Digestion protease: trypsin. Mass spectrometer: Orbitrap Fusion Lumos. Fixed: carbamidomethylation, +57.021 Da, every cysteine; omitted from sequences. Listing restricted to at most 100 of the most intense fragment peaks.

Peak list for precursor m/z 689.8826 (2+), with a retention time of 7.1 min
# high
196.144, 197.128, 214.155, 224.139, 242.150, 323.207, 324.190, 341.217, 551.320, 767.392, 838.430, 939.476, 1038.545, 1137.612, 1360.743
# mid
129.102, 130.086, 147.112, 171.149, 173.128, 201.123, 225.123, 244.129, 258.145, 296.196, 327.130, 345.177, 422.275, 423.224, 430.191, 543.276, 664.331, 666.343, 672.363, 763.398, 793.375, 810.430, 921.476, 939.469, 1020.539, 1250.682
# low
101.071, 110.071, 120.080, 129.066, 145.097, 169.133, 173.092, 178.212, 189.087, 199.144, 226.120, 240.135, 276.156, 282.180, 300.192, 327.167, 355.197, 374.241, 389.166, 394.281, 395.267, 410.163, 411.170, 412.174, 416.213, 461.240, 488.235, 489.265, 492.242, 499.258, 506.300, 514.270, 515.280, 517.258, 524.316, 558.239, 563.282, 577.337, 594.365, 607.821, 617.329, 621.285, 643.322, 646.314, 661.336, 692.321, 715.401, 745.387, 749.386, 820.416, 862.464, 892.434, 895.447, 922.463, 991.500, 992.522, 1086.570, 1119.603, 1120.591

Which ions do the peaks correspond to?
a1 (101.071), F immonium (120.080), y1-H2O (129.102), y1-NH3 (130.086), internal TA-CO (145.097), y1 (147.112), internal VV-CO (171.149), internal TA (173.092), internal VT-CO (173.128), internal VV (199.144), internal VT (201.123), a2 (214.155), b2-H2O (224.139), b2-NH3 (225.123), b2 (242.150), internal DK (244.129), y2-H2O (258.145), y2 (276.156), internal VVT-H2O (282.180), internal VVT (300.192), b3-H2O (323.207), b3-NH3 (324.190), internal TDK-H2O (327.167), b3 (341.217), internal TDK (345.177), internal TATD (389.166), internal ATDK (416.213), b4-H2O (422.275), y3 (423.224), y8-H2O++ (461.240), internal TDKF (492.242), y4 (551.320), b6-H2O (594.365), b11-H2O++ (607.821), y5 (666.343), y6-H2O (749.386), y6 (767.392), b8-H2O (810.430), y7-H2O (820.416), y7 (838.430), y8 (939.476), y9-H2O (1020.539), y9 (1038.545), y10-H2O (1119.603), y10-NH3 (1120.591), y10 (1137.612)

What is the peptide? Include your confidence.
QLVVTATDKFEK
Confidence in the match: 0.99

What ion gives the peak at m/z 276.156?
m/z 276.156 is labelled y2, which refers to the last 2 residues (EK), charge 1+.

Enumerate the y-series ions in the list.
y1, y2, y3, y4, y5, y6, y7, y8, y9 and y10.

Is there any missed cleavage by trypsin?
Number missed: 1, directly after K9.